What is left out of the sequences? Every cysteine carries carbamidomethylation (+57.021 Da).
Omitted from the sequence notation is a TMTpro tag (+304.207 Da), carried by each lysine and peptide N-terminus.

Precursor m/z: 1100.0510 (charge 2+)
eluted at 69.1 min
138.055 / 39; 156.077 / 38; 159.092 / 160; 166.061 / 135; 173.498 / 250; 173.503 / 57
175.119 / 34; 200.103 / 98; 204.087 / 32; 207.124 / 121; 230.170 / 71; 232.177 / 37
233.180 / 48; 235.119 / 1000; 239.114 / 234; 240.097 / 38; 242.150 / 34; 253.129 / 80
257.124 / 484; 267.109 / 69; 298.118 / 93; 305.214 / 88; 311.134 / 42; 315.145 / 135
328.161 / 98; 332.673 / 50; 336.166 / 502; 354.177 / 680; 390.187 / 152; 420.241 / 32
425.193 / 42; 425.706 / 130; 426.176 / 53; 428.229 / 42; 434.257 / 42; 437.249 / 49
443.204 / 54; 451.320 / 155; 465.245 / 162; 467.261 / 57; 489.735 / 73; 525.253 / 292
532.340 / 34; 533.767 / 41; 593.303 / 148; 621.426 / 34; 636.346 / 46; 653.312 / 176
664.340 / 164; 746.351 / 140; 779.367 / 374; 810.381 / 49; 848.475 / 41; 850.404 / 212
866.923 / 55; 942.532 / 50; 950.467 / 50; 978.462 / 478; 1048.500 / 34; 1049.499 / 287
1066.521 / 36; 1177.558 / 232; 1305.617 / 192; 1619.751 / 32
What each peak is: y2 257.124; y3 354.177; y4 467.261; b1 465.245; b2 593.303; b3 664.340; b4 779.367; b5 850.404; b6 978.462; b7 1049.499; b8 1177.558; b9 1305.617; b11 1619.751; y2-H2O 239.114; y3-H2O 336.166; a1 437.249; a3 636.346; a6 950.467; int QA 200.103; int PH-CO 207.124; int PH 235.119; int QL 242.150; int QW 315.145; int QAQ 328.161; int WQL 428.229; int QQW 443.204; imm W 159.092; cleaved tag 305.214
Proposed sequence: CQADAQAQQWQLLPHT
P(correct): 0.99
PTMs: only the fixed ones
Chemical formula: C89[13C]7H148N26[15N]2O29S
Monoisotopic mass: 2198.0863 Da
Mass error: +0.5 ppm
Matched intensity: 69%
Order taken from the database: W10-Q11, H15-T16

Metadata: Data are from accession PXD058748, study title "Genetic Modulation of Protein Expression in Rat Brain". The material is from Rattus norvegicus. Experimental condition: material: whole brain. Digestion enzyme: trypsin. Recorded with HCD fragmentation (instrument: Orbitrap Fusion).